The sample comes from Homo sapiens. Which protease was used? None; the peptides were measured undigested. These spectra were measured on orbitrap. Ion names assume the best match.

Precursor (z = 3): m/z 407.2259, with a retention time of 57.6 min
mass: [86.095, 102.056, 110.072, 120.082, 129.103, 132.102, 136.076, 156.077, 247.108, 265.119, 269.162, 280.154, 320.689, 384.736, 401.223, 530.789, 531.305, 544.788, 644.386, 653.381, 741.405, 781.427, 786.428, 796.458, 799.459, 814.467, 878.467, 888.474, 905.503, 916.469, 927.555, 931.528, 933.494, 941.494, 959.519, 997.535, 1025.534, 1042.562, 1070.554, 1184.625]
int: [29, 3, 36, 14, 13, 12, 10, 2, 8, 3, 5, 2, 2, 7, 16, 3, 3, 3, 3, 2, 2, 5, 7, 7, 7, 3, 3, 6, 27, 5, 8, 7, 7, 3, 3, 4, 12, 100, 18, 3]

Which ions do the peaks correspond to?
132.102 = y1, 269.162 = y2, 799.459 = y6, 927.555 = y7, 544.788 = b8++, 280.154 = b4-H2O++, 786.428 = b6-H2O, 933.494 = b7-H2O, 1070.554 = b8-H2O, 102.056 = a1, 265.119 = a2, 401.223 = precursor-H2O+++, 531.305 = internal RLNF, 86.095 = immonium L/I, 110.072 = immonium H, 120.082 = immonium F, 136.076 = immonium Y

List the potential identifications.
1) EYKRLNFHL (almost certain)

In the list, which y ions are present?
y1, y2, y6 and y7.

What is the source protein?
Bystin (BYSL, Q13895), residues 264 to 272.

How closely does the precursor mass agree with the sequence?
m/z calculated: 407.2243. Resulting error: +4.0 ppm.

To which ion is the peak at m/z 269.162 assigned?
The peak at m/z 269.162 is y2: the last 2 residues (HL), charge 1+.